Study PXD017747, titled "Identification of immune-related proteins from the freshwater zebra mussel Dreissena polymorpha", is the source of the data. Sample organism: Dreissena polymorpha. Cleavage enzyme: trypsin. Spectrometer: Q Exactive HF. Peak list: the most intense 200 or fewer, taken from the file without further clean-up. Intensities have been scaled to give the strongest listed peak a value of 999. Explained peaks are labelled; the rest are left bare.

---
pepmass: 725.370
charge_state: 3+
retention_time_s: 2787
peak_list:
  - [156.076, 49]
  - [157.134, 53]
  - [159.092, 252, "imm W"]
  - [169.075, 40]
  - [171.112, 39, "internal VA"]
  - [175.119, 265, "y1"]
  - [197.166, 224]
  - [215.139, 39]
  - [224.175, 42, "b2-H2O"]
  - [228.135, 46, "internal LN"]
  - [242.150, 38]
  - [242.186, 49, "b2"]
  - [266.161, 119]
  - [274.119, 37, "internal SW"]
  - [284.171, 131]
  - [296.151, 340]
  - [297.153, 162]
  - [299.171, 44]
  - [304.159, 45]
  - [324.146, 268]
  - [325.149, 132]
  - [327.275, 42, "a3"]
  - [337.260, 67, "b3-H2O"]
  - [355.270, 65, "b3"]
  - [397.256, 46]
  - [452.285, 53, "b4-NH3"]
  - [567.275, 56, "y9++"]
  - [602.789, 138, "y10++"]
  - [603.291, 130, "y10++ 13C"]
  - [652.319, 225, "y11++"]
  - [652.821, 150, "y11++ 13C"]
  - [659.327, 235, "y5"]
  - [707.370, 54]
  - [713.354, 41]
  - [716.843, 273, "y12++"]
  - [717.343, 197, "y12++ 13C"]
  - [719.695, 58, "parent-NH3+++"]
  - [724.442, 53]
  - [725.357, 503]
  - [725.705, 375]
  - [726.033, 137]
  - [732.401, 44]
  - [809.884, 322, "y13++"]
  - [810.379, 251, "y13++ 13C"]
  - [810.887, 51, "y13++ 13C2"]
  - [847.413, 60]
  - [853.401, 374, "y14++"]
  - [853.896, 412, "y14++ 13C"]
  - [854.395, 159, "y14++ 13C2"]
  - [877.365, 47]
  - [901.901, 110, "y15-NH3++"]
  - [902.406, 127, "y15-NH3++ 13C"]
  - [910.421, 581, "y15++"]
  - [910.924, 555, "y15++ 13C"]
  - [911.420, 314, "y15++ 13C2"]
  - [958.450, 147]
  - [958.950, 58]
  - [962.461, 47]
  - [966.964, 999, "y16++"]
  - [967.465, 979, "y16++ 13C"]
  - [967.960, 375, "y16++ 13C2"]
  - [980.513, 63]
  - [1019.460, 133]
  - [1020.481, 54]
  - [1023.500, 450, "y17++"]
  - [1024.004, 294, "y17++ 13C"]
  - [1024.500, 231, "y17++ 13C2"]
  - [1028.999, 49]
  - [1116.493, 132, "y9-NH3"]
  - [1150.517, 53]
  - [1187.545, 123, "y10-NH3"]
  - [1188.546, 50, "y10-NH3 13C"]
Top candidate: KLLNSWEVAGTC(cam)RPQMQR (confidence 99%)
Modifications: carbamidomethylation on C12
Calculated mass: 2173.0885 Da
Backbone bonds with an ion: 11 of 17
From protein: VWFD domain-containing protein (DPMN_105036, A0A9D4H8U5)
Position in protein: 1513-1530
Protein's organism: Dreissena polymorpha
Residues the ladder does not order: G10-R13, P14-Q17